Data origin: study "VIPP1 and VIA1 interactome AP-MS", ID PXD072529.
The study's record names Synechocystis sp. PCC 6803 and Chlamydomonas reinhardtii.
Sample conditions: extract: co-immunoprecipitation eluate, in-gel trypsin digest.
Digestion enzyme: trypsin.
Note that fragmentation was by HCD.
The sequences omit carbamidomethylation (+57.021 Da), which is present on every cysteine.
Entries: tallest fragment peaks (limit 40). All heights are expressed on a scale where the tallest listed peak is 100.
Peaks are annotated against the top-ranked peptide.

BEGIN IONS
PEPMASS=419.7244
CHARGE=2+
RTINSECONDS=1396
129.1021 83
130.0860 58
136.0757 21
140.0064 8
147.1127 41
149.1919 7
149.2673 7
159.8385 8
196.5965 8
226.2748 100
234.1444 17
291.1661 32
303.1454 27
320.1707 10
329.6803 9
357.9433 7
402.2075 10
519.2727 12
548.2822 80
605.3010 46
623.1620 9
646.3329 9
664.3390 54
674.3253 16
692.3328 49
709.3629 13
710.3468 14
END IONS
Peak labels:
129.1021  y1-H2O
548.2822  b4
130.0860  y1-NH3
664.3390  a6
692.3328  b6
605.3010  b5
147.1127  y1
291.1661  y3
303.1454  b2-NH3
136.0757  imm Y
234.1444  y2
674.3253  b6-H2O
519.2727  y5
320.1707  b2
329.6803  y6-NH3(2+)
Best candidate: YRLDGSK
Confidence: 0.98
PTMs: none; Formula: C36H59N11O12; Share of listed intensity explained: 74%; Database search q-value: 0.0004